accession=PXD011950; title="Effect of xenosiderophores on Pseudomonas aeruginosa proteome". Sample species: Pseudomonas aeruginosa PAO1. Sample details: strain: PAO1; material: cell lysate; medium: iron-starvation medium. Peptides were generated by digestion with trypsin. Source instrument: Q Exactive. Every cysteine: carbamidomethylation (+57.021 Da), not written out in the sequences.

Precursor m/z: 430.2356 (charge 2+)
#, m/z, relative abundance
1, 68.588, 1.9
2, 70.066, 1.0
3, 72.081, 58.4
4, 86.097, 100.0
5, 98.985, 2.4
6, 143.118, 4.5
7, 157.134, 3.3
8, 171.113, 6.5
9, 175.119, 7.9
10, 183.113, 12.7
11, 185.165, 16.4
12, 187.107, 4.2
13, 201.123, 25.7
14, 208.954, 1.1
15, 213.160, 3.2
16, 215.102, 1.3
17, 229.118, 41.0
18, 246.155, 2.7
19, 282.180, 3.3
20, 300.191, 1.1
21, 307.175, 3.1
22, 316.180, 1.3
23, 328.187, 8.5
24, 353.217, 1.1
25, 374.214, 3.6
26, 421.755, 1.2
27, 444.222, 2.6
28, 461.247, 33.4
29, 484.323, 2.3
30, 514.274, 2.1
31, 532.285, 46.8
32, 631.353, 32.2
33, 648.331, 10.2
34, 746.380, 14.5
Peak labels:
72.081: Imm-V
86.097: Imm-L/I
143.118: int(VA-CO)
171.113: int(VA)
175.119: y1
187.107: int(DV-CO)
201.123: a2
215.102: int(DV)
229.118: b2
246.155: y2
300.191: a3
307.175: y6-H2O^2
316.180: y6^2
328.187: b3
374.214: y3
444.222: y4-NH3
461.247: y4
514.274: y5-H2O
532.285: y5
631.353: y6
746.380: y7
Peptide candidates:
1. LDVASQAR, secure
Modified residues: none; Monoisotopic mass: 858.4559 Da; Precursor error: +0.8 ppm; Intensity explained: 87%; Backbone bonds with an ion: 7 of 7; Protein match: ATP synthase subunit alpha (atpA, Q9HT18); Location: 20-27; Protein's organism: Pseudomonas aeruginosa; Residues whose order the peaks leave open: none